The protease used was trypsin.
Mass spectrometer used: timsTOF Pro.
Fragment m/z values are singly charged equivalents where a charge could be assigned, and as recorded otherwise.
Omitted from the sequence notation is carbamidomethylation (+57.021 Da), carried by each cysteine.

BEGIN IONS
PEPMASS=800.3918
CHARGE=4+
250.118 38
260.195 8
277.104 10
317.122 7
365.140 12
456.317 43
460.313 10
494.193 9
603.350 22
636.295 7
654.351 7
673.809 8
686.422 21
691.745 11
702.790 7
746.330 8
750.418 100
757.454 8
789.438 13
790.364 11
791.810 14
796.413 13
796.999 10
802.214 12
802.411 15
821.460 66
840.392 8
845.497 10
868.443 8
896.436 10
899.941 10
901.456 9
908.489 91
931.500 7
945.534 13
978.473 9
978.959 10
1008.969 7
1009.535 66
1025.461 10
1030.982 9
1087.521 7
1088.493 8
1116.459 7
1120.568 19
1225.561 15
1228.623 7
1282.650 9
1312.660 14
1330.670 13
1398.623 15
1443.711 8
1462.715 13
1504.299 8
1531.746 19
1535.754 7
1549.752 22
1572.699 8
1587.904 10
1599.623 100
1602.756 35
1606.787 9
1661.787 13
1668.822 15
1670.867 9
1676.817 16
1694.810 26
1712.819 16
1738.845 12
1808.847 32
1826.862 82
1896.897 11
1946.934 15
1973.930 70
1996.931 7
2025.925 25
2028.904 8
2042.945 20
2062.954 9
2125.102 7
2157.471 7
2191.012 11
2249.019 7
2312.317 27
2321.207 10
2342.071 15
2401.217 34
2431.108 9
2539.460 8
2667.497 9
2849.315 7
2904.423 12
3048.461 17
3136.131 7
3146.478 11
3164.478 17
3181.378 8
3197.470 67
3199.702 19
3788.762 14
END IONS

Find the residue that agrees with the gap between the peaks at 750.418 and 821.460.
gap=71.042; residue=alanine (A); residue mass=71.037

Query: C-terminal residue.
Residue: lysine (K).

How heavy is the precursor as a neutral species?
3197.538 Da, obtained as 4 × (m/z − 1.00728).

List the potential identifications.
NYSEGLSVHTHIVSTSNFSETSAFM(+15.99)PVLK
How sure: firm, 99%

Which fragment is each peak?
260.195 y2
456.317 y4
603.350 y5
750.418 y6
821.460 y7
908.489 y8
1009.535 y9
365.140 b3
494.193 b4
1088.493 b10
1225.561 b11
1712.819 b16
1826.862 b17
1973.930 b18
1030.982 b19 2+
686.422 y6-CH4SO
757.454 y7-CH4SO
945.534 y9-CH4SO
1120.568 y10-H2O
2904.423 y27-NH3
1694.810 b16-H2O
1808.847 b17-H2O
978.473 b18-H2O 2+
978.959 b18-NH3 2+
2042.945 b19-H2O
2431.108 b23-H2O
250.118 a2

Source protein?
Protein transport protein Sec31A (Sec31a, Q3UPL0), residues 1191 to 1219.

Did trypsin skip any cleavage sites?
None present.

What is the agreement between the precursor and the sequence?
The computed m/z is 800.3908; the error is therefore +1.3 ppm.